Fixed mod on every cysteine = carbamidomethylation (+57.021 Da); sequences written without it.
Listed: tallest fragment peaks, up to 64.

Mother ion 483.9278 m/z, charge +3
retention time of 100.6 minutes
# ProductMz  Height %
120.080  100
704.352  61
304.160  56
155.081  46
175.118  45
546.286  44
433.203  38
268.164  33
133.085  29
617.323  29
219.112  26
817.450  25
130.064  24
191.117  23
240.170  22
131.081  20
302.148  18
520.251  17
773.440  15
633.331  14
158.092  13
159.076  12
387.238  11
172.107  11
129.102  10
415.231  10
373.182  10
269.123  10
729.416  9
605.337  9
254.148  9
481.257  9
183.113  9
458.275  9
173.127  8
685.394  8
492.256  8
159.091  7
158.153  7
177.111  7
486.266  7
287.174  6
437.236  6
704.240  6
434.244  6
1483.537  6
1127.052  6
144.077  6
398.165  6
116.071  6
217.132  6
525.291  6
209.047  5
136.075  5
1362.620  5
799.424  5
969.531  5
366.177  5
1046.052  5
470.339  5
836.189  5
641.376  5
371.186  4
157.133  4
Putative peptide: FAFPGILSALEER (confidence 99%)
Modifications: none
Elemental formula: C68H104N16O19
Calculated monoisotopic mass: 1448.7664 Da
Share of listed intensity explained: 67%
Backbone bonds with an ion: 10 of 12
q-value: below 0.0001
Protein match: ATP synthase subunit b (atpF, A0A0K2GI75)
Taxon: Nitrospira moscoviensis
Neutral mass: 1448.762 Da
Order not shown by the fragments: F1-A2, P4-G5
Peak identities: y1 at 175.118 | y2 at 304.160 | y3 at 433.203 | y4 at 546.286 | y5 at 617.323 | y6 at 704.352 | y7 at 817.450 | b2 at 219.112 | b3 at 366.177 | b5 at 520.251 | b6 at 633.331 | y1-NH3 at 158.092 | y7-H2O at 799.424 | y9-H2O at 969.531 | a2 at 191.117 | a5 at 492.256 | a6 at 605.337 | int(SA-CO) at 131.081 | int(PG) at 155.081 | int(SA) at 159.076 | int(PGI) at 268.164 | int(FPG) at 302.148 | int(AFPG) at 373.182 | int(FPGI) at 415.231 | immonium F at 120.080

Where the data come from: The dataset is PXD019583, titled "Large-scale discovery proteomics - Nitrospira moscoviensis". The sample comes from Nitrospira moscoviensis. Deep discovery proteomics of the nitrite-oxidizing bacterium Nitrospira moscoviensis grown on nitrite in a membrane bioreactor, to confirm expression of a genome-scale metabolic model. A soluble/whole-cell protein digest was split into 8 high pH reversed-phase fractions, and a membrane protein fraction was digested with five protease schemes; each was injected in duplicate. The sample: run type: fraction series; strain: M-1; genome: NZ_CP011801.1; material: cells; medium: NOB mineral salts medium with nitrite; setting: membrane bioreactor, steady state; extract: soluble protein fraction, high pH reversed-phase fractionated; fraction: high pH fraction 8. The proteins underwent trypsin digestion. Which instrument? Q Exactive.